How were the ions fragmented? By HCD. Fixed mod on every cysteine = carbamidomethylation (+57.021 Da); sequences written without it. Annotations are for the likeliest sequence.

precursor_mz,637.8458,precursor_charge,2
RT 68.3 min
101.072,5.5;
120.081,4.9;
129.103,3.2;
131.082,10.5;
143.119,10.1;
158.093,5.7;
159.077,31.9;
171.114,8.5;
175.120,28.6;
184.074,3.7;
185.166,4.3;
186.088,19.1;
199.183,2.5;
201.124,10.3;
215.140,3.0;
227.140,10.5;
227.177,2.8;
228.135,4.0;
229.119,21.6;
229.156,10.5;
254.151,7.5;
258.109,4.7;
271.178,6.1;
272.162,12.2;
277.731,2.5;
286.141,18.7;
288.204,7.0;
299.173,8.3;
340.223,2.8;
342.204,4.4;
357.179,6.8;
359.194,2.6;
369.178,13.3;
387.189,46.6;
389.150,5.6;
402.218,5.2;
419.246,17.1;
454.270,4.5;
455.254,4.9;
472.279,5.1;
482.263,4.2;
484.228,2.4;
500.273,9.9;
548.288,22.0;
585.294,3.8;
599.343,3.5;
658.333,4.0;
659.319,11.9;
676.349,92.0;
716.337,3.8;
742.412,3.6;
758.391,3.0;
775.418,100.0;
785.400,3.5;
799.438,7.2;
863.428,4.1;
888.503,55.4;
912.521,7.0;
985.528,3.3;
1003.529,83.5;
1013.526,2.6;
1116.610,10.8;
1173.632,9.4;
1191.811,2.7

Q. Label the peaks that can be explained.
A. 175.120 y1, 288.204 y2, 419.246 y3, 548.288 y4, 676.349 y5, 775.418 y6, 888.503 y7, 1003.529 y8, 1116.610 y9, 1173.632 y10, 159.077 b2, 272.162 b3, 387.189 b4, 500.273 b5, 599.343 b6, 158.093 y1-NH3, 271.178 y2-NH3, 402.218 y3-NH3, 658.333 y5-H2O, 659.319 y5-NH3, 758.391 y6-NH3, 254.151 b3-H2O, 369.178 b4-H2O, 482.263 b5-H2O, 131.082 a2, 359.194 a4, 472.279 a5, 143.119 internal GL-CO, 171.114 internal GL, 201.124 internal LD-CO, 228.135 internal VQ, 229.119 internal LD, 258.109 internal QE, 286.141 internal GLD, 342.204 internal LDL, 357.179 internal VQE, 389.150 internal QEM, 101.072 imm Q

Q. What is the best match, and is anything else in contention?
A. TGLDLVQEMIR
Estimated confidence: near certain, 99%
Lower-ranked matches: nothing close

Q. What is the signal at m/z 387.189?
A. Identity of m/z 387.189: b4 - the first 4 residues (TGLD), charge 1+.

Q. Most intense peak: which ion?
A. The identity of the m/z 775.418 peak is y6: the last 6 residues (VQEMIR), charge 1+.

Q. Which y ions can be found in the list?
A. y1, y2, y3, y4, y5, y6, y7, y8, y9 and y10.